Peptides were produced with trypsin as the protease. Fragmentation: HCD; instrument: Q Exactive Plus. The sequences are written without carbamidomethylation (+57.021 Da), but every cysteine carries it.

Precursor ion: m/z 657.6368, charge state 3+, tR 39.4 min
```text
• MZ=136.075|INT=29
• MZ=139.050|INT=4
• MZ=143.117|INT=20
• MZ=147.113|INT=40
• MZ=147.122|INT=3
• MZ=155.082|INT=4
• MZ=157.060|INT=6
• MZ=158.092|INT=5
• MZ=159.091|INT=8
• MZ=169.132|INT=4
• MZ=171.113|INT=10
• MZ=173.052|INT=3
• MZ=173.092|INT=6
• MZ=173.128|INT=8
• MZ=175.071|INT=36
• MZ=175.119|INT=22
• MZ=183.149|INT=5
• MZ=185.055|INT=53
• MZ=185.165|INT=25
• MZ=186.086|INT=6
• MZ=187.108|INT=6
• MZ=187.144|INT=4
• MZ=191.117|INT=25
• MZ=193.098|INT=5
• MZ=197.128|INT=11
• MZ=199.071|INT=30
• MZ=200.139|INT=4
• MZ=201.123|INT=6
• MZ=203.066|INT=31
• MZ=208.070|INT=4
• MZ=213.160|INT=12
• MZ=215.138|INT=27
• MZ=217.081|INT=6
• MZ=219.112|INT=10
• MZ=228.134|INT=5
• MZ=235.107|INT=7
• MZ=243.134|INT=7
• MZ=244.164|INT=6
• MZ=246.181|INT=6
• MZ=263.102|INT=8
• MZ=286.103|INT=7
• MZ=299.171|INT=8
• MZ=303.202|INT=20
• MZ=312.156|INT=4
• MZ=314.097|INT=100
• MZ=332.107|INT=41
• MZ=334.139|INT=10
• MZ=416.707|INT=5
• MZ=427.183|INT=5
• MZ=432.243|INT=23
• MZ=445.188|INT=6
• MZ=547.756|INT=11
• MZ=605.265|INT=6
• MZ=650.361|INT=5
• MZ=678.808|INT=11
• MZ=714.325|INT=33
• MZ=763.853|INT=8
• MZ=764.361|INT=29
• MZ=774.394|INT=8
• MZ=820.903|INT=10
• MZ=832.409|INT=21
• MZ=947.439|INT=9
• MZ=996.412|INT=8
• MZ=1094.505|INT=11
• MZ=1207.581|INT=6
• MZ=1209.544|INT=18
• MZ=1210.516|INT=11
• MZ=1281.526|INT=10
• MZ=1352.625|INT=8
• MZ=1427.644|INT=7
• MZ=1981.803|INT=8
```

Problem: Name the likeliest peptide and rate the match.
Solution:
#1 DSEIVAFDFDERDEGVK [0.99]

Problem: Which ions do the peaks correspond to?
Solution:
mz,ion
143.117,int(VA-CO)
147.113,y1+
171.113,int(VA)
175.071,a2+
185.055,b2-H2O+
185.165,int(IV-CO)
191.117,int(AF-CO)
199.071,int(SE-H2O)
203.066,b2+
213.160,int(IV)
215.138,int(EI-CO)
217.081,int(SE)
219.112,int(AF)
235.107,int(FD-CO)
243.134,int(EI)
246.181,y2+
263.102,int(FD)
303.202,y3+
314.097,b3-H2O+
332.107,b3+
334.139,int(AFD)
416.707,y7++
427.183,b4-H2O+
432.243,y4+
445.188,b4+
547.756,y9++
605.265,y10++
678.808,y11++
714.325,y12++
763.853,y13++
832.409,y7+
947.439,y8+
1094.505,y9+
1209.544,y10+
1427.644,y12+

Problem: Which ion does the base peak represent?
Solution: The ion b3-H2O+ gives the peak at m/z 314.097; it corresponds to the first 3 residues (DSE), charge 1+ after loss of water.

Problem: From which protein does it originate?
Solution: Phosphoenolpyruvate synthase (ppsA, A0ABX6EJI6, Methylocystis rosea), residues 736 to 752 (other genes whose proteins hold it: 1).

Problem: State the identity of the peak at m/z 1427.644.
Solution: The m/z 1427.644 peak is y12+, meaning the last 12 residues (AFDFDERDEGVK), charge 1+.

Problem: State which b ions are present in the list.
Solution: b2, b3 and b4.